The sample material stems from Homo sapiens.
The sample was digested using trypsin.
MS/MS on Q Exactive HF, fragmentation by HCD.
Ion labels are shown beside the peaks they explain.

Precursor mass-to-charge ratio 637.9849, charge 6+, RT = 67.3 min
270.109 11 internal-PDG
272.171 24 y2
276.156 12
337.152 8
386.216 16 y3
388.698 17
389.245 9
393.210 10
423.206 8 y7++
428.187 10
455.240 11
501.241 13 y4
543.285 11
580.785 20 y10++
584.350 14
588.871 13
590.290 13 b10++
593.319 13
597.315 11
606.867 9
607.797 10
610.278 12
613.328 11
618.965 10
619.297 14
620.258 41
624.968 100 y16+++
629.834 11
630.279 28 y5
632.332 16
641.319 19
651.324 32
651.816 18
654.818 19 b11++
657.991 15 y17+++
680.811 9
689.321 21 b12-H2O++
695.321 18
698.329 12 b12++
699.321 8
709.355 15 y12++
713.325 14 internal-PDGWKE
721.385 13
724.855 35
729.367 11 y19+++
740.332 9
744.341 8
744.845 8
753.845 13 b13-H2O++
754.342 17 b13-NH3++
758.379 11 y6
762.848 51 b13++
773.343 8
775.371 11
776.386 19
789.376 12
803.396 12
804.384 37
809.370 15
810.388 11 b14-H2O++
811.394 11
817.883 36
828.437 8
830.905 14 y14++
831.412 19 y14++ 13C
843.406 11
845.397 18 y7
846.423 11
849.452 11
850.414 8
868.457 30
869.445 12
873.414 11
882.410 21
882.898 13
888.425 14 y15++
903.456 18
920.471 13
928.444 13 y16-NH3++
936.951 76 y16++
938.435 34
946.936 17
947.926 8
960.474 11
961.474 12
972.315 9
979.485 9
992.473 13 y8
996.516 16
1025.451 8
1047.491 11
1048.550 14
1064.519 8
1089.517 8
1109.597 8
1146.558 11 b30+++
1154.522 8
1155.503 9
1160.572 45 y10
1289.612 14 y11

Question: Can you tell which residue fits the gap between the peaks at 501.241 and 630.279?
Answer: Observed difference: 129.038. Matching residue: glutamate (E). Residue mass: 129.043.

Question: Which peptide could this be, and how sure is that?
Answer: NQKPKPENQDESELLTVPDGWKEPAFSKEDNPR [0.99]